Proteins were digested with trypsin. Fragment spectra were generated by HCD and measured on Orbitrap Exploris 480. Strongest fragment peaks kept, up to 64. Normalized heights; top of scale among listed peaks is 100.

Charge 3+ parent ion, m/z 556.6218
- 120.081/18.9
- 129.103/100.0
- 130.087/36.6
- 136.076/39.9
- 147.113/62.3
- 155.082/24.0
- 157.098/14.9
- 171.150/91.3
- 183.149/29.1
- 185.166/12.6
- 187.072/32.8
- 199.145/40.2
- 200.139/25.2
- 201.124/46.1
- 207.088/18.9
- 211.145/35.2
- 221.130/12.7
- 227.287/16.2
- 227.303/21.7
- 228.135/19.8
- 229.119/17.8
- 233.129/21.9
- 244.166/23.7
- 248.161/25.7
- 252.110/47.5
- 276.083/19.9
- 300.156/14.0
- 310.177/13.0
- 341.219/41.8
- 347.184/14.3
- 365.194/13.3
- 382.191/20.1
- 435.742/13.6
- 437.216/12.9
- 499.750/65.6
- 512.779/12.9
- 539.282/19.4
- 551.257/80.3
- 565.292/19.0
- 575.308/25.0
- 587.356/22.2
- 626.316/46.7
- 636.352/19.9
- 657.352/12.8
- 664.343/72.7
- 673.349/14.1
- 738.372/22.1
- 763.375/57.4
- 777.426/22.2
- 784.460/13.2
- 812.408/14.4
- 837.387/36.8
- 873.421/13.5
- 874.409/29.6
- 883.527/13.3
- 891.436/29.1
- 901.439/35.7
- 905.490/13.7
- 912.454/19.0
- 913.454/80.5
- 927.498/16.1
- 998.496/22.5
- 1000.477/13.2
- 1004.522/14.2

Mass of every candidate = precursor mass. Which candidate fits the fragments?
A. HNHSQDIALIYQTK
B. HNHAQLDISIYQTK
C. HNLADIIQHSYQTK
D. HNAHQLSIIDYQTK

Option C. Matched b and y ions by option: 5 for A, 5 for B, 15 for C and 6 for D.

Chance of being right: 99%
Peak annotations: 129.103 is y1-H2O, 130.087 is y1-NH3, 136.076 is Y immonium, 147.113 is y1, 248.161 is y2, 252.110 is b2, 300.156 is int. LAD, 347.184 is b3-H2O, 365.194 is b3, 382.191 is y6++, 437.216 is y7-H2O++, 539.282 is y4, 551.257 is b5, 565.292 is b10++, 626.316 is y5, 636.352 is a6, 664.343 is b6, 763.375 is y6, 777.426 is b7, 873.421 is y7-H2O, 874.409 is y7-NH3, 891.436 is y7, 905.490 is b8, 1004.522 is y8